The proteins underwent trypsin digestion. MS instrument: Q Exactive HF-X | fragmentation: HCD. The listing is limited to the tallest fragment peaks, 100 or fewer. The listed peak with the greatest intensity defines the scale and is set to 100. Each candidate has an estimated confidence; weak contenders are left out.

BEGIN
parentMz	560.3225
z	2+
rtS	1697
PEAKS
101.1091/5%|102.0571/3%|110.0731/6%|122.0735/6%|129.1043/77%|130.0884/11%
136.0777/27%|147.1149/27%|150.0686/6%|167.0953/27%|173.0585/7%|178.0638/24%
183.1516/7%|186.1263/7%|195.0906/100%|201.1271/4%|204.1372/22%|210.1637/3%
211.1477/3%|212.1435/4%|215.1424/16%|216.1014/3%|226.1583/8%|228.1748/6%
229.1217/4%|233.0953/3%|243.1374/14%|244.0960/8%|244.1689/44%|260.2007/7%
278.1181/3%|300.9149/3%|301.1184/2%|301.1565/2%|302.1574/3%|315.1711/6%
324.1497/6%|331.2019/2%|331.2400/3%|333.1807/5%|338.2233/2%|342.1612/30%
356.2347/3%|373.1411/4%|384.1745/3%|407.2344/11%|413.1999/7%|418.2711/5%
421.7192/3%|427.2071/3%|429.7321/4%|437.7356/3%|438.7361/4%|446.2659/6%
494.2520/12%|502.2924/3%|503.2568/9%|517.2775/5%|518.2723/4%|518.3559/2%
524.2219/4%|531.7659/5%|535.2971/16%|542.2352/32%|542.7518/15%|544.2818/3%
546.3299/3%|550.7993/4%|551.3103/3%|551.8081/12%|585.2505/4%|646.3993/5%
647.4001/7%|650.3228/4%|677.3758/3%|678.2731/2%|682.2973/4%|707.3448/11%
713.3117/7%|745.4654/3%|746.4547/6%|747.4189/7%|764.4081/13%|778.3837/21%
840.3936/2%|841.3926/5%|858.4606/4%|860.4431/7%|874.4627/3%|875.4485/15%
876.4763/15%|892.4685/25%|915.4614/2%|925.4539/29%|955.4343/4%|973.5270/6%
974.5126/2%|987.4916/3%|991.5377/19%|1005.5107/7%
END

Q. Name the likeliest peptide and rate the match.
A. KVQSMQSALK
ID confidence: secure, 99%

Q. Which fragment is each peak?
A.
129.1043  y1-H2O
147.1149  y1
892.4685  y8
991.5377  y9
875.4485  y8-NH3
764.4081  y7
551.8081  parent-NH3(2+)
130.0884  y1-NH3
860.4431  b8
260.2007  y2
973.5270  b9
228.1748  b2
418.2711  y4
101.1091  a1
677.3758  y6
210.1637  b2-H2O
356.2347  b3
211.1477  b2-NH3
546.3299  y5
874.4627  y8-H2O
551.3103  parent-H2O(2+)
331.2400  y3
421.7192  b8-H2O(2+)
437.7356  y8-H2O(2+)
338.2233  b3-H2O
974.5126  y9-NH3

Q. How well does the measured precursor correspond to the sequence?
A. +16.7 ppm, based on a calculated m/z of 560.3132.

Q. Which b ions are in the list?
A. b2, b3, b8 and b9.

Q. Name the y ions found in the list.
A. y1, y2, y3, y4, y5, y6, y7, y8 and y9.